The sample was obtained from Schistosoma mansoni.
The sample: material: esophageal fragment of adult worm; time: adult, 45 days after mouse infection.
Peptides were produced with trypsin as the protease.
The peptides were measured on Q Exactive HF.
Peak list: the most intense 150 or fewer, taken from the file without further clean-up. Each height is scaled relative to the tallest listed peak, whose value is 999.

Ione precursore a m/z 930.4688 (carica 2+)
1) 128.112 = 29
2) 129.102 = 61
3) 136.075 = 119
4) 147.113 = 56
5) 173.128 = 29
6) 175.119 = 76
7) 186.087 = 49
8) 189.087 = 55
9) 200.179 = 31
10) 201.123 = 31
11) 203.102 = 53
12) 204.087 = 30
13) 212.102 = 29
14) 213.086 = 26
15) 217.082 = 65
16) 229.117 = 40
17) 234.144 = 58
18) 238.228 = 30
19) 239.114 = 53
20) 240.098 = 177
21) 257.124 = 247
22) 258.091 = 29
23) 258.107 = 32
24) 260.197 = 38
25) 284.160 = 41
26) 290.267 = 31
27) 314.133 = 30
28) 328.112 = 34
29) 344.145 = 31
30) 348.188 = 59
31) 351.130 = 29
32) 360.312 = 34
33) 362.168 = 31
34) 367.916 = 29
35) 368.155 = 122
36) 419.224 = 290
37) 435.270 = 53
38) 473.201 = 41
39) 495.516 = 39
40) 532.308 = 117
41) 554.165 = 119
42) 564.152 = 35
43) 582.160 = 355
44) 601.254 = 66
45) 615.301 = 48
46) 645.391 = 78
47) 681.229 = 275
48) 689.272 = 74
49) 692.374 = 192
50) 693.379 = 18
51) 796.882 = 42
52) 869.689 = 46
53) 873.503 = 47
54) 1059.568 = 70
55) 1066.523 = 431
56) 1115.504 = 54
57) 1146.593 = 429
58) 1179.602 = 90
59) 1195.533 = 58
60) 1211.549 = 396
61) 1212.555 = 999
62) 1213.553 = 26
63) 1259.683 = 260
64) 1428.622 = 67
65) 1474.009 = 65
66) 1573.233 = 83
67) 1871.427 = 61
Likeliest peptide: SEQQQISADLDLIANSK
Confidence: confident
PTMs: none
Chemical formula: C77H130N22O31
Calculated mass: 1858.9272 Da
Intensity explained: 26%
Cleavages seen: 12 of 16
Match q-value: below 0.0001
Neutral mass: 1858.923 Da
Residues the ladder does not order: S1-E2, A8-D9, L10-D11
What each peak is: 129.10 y_1-H2O; 147.11 y_1; 189.09 a_2; 217.08 b_2; 234.14 y_2; 328.11 b_3-NH3; 344.15 internal-DLD; 348.19 y_3; 419.22 y_4; 473.20 b_4; 532.31 y_5; 601.25 b_5; 645.39 y_6; 873.50 y_8; 1059.57 y_10; 1146.59 y_11; 1259.68 y_12